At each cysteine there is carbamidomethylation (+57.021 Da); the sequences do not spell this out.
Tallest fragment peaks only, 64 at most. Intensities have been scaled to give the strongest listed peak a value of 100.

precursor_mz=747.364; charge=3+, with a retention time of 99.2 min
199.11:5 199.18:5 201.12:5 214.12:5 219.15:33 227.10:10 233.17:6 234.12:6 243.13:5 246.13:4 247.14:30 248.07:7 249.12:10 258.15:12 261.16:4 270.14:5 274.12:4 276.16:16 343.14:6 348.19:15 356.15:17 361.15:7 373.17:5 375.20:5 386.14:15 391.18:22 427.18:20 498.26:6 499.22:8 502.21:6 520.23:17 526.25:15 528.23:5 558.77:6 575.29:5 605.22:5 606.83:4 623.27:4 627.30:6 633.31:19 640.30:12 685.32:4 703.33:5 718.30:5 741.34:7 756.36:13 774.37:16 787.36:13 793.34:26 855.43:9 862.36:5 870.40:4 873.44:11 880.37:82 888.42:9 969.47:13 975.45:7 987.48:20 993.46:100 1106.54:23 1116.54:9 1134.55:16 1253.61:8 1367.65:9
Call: VFTPEEAVNFILSCLEDEK 0.99
Modified residues: only the fixed ones | Monoisotopic mass: 2239.0719 Da | Matched intensity: 84% | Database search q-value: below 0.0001 | Protein: Integrin-linked kinase-associated serine/threonine phosphatase 2C (ILKAP, Q9H0C8) | Taxon: Homo sapiens | Precursor neutral mass: 2239.070 Da | Order not fixed by the main ion series: V1-F2, P4-E6, E18-K19
Interpreted peaks: int TP = 199.11, int LS = 201.12, int VN = 214.12, a2 = 219.15, int PE = 227.10, int FI-CO = 233.17, int LE = 243.13, int CL-CO = 246.13, b2 = 247.14, int SC = 248.07, int FT = 249.12, y2-H2O = 258.15, int FI = 261.16, int CL = 274.12, y2 = 276.16, b3 = 348.19, int PEE = 356.15, y3-H2O = 373.17, int NFI = 375.20, y3 = 391.18, int PEEA = 427.18, y4-H2O = 502.21, y4 = 520.23, int PEEAV = 526.25, y5 = 633.31, int PEEAVN = 640.30, b6-H2O = 685.32, b6 = 703.33, b7-H2O = 756.36, b7 = 774.37, y6 = 793.34, b8-H2O = 855.43, y7-H2O = 862.36, b8 = 873.44, y7 = 880.37, b9-H2O = 969.47, y8-H2O = 975.45, b9 = 987.48, y8 = 993.46, y9 = 1106.54, b10-H2O = 1116.54, b10 = 1134.55, y10 = 1253.61, y11 = 1367.65

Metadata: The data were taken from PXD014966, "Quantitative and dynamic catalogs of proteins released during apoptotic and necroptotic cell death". The sample derives from Homo sapiens. The study maps proteins released by human myeloid cells undergoing TNF-induced apoptosis or necroptosis using label-free proteomics in time-course experiments. These runs are total proteomes of cells treated with vehicle, a caspase inhibitor, or TNF plus a SMAC mimetic for 1 to 7 hours. Conditions of this sample: time: 3 h; method: label-free. Digestion was done with trypsin. Which fragmentation method? HCD.